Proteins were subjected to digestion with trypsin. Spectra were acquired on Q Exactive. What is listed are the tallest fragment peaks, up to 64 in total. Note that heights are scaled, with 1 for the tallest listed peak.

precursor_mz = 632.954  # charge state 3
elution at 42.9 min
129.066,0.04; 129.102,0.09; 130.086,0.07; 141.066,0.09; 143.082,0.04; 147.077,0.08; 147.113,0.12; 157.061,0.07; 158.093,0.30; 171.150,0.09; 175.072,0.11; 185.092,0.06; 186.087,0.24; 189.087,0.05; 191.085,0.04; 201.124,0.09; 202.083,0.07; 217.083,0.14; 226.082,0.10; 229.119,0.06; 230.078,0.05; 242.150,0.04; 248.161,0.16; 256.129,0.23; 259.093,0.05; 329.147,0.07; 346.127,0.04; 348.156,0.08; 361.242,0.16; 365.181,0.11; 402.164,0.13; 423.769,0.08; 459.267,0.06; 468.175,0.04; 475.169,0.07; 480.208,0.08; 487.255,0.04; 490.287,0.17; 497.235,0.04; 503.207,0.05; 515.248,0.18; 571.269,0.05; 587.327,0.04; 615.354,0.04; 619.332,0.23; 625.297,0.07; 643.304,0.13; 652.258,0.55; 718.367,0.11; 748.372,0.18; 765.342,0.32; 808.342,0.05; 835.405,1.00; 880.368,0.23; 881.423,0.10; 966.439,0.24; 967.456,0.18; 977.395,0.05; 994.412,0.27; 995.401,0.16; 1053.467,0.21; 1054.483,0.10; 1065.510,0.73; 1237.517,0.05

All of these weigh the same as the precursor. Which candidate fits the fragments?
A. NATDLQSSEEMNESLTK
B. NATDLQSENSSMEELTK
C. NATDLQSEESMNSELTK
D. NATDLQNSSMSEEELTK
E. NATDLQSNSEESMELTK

D, peptide NATDLQNSSMSEEELTK. Matched ions (b and y): 7 for A, 9 for B, 8 for C, 13 for D and 10 for E.

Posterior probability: 99%
Identified fragments:
129.10: y1-H2O
130.09: y1-NH3
147.08: SS-CO internal
147.11: y1
157.06: SS-H2O internal
158.09: a2
175.07: SS internal
186.09: b2
189.09: TD-CO internal
201.12: DL-CO internal
202.08: NS internal
217.08: TD internal
229.12: DL internal
242.15: LQ internal
248.16: y2
259.09: EE internal
346.13: SEE internal
361.24: y3
402.16: b4
475.17: SEEE internal
487.26: a5
490.29: y4
497.24: b5-H2O
515.25: b5
619.33: y5
625.30: b6-H2O
643.30: b6
748.37: y6
835.41: y7
966.44: y8
1053.47: y9
1237.52: y11-NH3